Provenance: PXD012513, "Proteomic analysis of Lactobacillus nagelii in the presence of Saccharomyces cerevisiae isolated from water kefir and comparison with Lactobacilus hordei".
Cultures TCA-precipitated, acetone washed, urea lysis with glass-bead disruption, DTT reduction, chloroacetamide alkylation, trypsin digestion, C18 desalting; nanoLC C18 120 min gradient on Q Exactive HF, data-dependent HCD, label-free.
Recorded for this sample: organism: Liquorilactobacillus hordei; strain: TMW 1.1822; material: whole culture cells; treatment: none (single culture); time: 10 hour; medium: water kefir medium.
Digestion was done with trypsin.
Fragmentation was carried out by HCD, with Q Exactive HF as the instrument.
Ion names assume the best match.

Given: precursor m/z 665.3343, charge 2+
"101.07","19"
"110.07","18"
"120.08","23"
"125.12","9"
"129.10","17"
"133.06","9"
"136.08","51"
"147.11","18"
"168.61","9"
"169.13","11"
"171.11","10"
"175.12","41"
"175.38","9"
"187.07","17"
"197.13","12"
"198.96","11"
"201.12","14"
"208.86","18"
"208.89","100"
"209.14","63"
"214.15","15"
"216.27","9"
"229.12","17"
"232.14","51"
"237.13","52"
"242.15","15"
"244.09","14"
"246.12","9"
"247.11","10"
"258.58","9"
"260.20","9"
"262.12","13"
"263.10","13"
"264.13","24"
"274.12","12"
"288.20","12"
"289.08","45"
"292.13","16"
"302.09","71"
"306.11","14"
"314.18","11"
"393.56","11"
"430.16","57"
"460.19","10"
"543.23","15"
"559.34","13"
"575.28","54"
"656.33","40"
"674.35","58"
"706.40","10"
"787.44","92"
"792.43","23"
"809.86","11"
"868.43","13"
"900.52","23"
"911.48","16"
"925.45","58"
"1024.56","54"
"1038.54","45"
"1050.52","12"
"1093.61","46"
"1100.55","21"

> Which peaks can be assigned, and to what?
787.44  y7
674.35  y6
430.16  b4
575.28  y5
232.14  y2
175.12  y1
656.33  b6
900.52  y8
101.07  Imm-Q
187.07  b2
543.23  b5

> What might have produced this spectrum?
DADQILVLDDGR (99%)

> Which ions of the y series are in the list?
y1, y2, y5, y6, y7 and y8.

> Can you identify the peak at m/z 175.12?
The annotation at m/z 175.12 is y1, which stands for the last residue (R), charge 1+.

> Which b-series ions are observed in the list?
b2, b4, b5 and b6.

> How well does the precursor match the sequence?
With a calculated m/z of 665.3359, the error comes to -2.4 ppm.